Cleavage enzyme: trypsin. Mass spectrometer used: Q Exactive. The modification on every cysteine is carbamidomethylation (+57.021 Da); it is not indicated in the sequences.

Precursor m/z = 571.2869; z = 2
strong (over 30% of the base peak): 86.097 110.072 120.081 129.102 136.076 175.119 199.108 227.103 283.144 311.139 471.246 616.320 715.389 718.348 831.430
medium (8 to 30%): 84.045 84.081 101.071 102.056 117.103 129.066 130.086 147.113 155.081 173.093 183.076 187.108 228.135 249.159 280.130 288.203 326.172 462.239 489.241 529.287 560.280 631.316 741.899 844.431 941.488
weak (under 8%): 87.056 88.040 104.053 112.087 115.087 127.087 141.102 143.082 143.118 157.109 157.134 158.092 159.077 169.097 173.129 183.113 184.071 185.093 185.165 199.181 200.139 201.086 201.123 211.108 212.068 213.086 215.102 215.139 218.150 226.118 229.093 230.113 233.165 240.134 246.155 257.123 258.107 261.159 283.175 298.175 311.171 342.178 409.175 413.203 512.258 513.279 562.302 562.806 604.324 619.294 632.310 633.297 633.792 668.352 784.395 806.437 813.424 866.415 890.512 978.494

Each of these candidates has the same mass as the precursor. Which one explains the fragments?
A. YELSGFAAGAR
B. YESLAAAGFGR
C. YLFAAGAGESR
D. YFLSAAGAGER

Answer: D
The b and y ions that match come to 3 for A, 2 for B, 3 for C and 8 for D.

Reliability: 98%
Fragment matches:
immonium E-18: 84.05
immonium L/I: 86.10
AG-28 internal: 101.07
immonium E: 102.06
immonium R-17: 112.09
AA-28 internal: 115.09
immonium F: 120.08
AG internal: 129.07
immonium Y: 136.08
AA internal: 143.08
y1-18: 157.11
y1-17: 158.09
SA internal: 159.08
LS-28 internal: 173.13
y1: 175.12
LS-18 internal: 183.11
LS internal: 201.12
SAA internal: 230.11
FL-28 internal: 233.17
AGAG internal: 257.12
AGE internal: 258.11
FL internal: 261.16
a2: 283.14
b2: 311.14
y5: 489.24
y6: 560.28
y7: 631.32
y8: 718.35
y9-18: 813.42
y9: 831.43
y10: 978.49
Another precursor seems to contribute: EAPEVSPWAR (2+, m/z 571.29): b2 201.09, y2 246.16, y4 529.29, y5 616.32, y6 715.39, y7 844.43, y8 941.49